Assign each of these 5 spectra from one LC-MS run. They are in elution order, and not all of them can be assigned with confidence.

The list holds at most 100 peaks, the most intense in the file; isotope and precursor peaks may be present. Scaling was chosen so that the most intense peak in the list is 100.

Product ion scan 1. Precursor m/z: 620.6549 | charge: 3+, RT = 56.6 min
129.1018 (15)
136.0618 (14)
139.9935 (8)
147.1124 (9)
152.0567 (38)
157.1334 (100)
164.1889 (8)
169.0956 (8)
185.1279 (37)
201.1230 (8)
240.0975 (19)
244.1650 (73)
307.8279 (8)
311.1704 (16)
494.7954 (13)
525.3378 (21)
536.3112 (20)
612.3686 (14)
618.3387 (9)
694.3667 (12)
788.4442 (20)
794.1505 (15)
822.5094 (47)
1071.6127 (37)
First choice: ALSSGGSITS(ph)PPLSPALPK
Match confidence: highly likely, 85%
Monoisotopic mass: 1858.9441 Da
Backbone bonds with an ion: 7 of 18
From protein: GRB10-interacting GYF protein 2 (GIGYF2, Q6Y7W6)
Measured neutral mass: 1858.943 Da
Fragment ions: a2 = 157.13, y2 = 244.17, y8 = 822.51, b2 = 185.13, y5 = 525.34, y1-H2O = 129.10, y6 = 612.37, y10-H3PO4 2+ = 494.80, y13 2+ = 694.37, y1 = 147.11, internal LS = 201.12, internal PA = 169.10

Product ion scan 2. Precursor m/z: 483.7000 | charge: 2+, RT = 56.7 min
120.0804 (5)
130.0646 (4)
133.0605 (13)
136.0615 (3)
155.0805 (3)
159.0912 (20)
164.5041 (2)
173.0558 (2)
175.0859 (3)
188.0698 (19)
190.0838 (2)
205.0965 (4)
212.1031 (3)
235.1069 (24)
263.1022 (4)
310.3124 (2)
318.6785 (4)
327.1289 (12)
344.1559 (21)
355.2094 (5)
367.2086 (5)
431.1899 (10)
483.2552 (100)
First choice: no reliable match
Measured neutral mass: 965.385 Da

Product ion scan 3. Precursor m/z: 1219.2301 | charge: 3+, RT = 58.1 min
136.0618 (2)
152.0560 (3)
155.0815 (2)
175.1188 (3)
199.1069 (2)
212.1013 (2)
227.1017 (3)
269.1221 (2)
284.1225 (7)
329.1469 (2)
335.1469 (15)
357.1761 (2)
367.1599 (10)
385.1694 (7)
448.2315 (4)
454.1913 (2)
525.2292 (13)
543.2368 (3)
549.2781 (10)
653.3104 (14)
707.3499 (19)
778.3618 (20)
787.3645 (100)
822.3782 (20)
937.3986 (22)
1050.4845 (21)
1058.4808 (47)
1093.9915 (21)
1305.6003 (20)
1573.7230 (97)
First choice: no peptide assigned
Measured neutral mass: 3654.668 Da

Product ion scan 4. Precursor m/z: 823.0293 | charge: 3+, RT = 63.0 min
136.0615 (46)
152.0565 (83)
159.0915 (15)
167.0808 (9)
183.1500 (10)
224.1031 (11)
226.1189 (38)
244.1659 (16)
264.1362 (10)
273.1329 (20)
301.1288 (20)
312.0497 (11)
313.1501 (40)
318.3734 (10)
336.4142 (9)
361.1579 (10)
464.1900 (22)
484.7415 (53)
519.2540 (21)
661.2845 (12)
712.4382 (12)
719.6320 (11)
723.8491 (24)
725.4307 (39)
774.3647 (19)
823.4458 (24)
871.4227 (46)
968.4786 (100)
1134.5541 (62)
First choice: NWYQSMIPQSPS(ph)PPLDEQNR
Match confidence: highly likely, 90%
Monoisotopic mass: 2466.0675 Da
Backbone bonds with an ion: 6 of 19
From protein: 3',5'-cyclic-AMP phosphodiesterase 4B (PDE4B, Q07343)
Measured neutral mass: 2466.066 Da
Fragment ions: y8 = 968.48, y10-H3PO4 = 1134.55, y8 2+ = 484.74, y7 = 871.42, internal PQS = 313.15, internal PQ = 226.12, y13-H3PO4 2+ = 723.85, b3 = 464.19, y9-H3PO4 2+ = 519.25, a2 = 273.13, b2 = 301.13, y6 = 774.36, W immonium = 159.09, y5 = 661.28

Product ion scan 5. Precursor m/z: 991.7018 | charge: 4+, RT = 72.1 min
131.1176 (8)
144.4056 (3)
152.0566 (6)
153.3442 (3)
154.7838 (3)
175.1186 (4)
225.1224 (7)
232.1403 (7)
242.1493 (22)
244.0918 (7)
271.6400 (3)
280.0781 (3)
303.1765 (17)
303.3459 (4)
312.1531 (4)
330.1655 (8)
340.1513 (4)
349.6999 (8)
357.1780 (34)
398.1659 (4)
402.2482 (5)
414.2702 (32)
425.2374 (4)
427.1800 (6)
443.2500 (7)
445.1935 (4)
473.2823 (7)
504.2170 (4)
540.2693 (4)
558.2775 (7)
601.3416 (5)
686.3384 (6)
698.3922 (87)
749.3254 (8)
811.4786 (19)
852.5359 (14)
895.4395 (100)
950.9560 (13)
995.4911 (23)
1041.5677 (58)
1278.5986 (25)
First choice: LQDISELLAT(ph)GAGLS(ph)ESEAEPDGDHNITELPQAVAGR
Match confidence: less likely, 30%
Competing matches: LQDISELLATGAGLS(ph)ES(ph)EAEPDGDHNITELPQAVAGR [less likely, 30%]; LQDISELLAT(ph)GAGLSES(ph)EAEPDGDHNITELPQAVAGR [less likely, 20%]; LQDIS(ph)ELLATGAGLS(ph)ESEAEPDGDHNITELPQAVAGR [less likely, 5%]
Positional isomers that this scan does not fully resolve.
From protein: Suppressor of SWI4 1 homolog (PPAN, Q9NQ55)
Measured neutral mass: 3962.778 Da
Fragment ions (best match): y17 2+ = 895.44, y7 = 698.39, y10 = 1041.57, b3 = 357.18, y19 2+ = 995.49, b2 = 242.15, y8 = 811.48, y3 = 303.18, y18-H2O 2+ = 950.96, y7 2+ = 349.70, internal ISE = 330.17, internal ISEL = 443.25, y5 = 473.28, internal QD = 244.09, y2 = 232.14, b2-NH3 = 225.12, b6 = 686.34, internal EAEP = 427.18, y4 = 402.25, y6 = 601.34, internal DISE = 445.19, b5-NH3 = 540.27, b3-NH3 = 340.15, y1 = 175.12, internal ISE-H2O = 312.15

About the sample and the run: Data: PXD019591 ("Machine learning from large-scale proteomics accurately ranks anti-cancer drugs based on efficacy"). Organism: Homo sapiens. The sample: material: cancer cell line. Digestion of the proteins employed trypsin. The peptides were measured on Q Exactive Plus.